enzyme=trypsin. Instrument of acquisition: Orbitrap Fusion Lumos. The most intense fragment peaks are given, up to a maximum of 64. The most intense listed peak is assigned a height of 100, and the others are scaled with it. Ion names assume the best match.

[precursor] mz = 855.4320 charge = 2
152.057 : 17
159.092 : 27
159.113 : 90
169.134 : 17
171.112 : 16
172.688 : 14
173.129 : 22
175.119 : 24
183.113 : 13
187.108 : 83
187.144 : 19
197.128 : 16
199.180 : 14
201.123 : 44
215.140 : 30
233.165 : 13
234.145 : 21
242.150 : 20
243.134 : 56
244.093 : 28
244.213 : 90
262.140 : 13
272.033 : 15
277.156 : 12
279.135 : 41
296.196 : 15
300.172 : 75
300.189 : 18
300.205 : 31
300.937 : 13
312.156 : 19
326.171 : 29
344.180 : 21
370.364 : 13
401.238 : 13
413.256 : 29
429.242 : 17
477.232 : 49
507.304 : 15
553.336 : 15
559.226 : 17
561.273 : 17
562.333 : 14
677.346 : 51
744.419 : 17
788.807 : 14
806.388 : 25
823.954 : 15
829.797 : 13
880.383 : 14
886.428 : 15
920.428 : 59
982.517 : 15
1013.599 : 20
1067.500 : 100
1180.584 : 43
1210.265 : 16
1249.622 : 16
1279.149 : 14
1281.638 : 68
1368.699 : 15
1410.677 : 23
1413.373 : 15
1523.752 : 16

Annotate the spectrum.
[(234.145, "y2 +SK"), (477.232, "y4 +DQ"), (677.346, "y6 +SI"), (806.388, "y7 +E"), (920.428, "y8 +N"), (1067.500, "y9 +F"), (1180.584, "y10 +L"), (1281.638, "y11 +T"), (1410.677, "y12 +E"), (1523.752, "y13 +L"), (187.108, "b2 +SV"), (300.189, "b3 +L"), (159.113, "a2"), (326.171, "int. LET-H2O"), (344.180, "int. LET")]

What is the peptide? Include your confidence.
SVLETLFNESIDQSK
Assignment confidence: 0.99

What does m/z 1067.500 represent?
That peak, m/z 1067.500, is y9: the last 9 residues (FNESIDQSK), charge 1+.

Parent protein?
WD domain containing protein (EHI_178860, C4LUV0), residues 75 to 89 (not unique: other genes encoding it, 1).

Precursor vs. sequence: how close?
The mass error is -1.5 ppm, as the calculated m/z is 855.4332.

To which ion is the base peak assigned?
Ion y9 is the peak at m/z 1067.500: the last 9 residues (FNESIDQSK), charge 1+.